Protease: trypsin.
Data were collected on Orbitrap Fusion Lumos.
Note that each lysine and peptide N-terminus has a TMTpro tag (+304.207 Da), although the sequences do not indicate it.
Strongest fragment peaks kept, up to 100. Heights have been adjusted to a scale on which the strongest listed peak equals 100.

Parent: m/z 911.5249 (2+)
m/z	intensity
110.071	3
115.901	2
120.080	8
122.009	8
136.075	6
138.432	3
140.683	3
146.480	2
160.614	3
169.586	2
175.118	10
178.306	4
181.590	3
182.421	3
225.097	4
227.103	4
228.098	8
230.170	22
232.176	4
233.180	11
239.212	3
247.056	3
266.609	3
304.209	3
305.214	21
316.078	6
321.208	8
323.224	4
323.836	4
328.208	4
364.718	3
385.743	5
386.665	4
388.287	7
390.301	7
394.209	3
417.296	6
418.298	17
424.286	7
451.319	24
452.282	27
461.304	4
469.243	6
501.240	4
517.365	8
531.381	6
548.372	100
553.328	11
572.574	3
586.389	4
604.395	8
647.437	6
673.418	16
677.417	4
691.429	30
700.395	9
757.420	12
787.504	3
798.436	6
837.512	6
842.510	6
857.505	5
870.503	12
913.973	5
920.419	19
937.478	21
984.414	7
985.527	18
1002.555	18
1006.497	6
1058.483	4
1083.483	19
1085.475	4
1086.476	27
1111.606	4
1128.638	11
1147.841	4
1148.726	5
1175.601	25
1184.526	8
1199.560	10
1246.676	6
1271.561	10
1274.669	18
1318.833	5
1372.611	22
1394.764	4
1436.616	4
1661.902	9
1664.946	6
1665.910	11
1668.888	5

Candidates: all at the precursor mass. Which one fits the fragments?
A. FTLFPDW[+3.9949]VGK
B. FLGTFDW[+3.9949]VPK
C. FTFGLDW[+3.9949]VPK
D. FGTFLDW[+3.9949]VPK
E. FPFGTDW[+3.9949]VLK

C

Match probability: 90%
Peaks accounted for: Imm-F = 120.080, intact tag = 305.214, a1 = 424.286, y1 = 451.319, b1 = 452.282, y2 = 548.372, b2 = 553.328, y3 = 647.437, b3 = 700.395, b4 = 757.420, y4 = 837.512, a5 = 842.510, b5 = 870.503, b6 = 985.527, b7 = 1175.601, a8 = 1246.676, b8 = 1274.669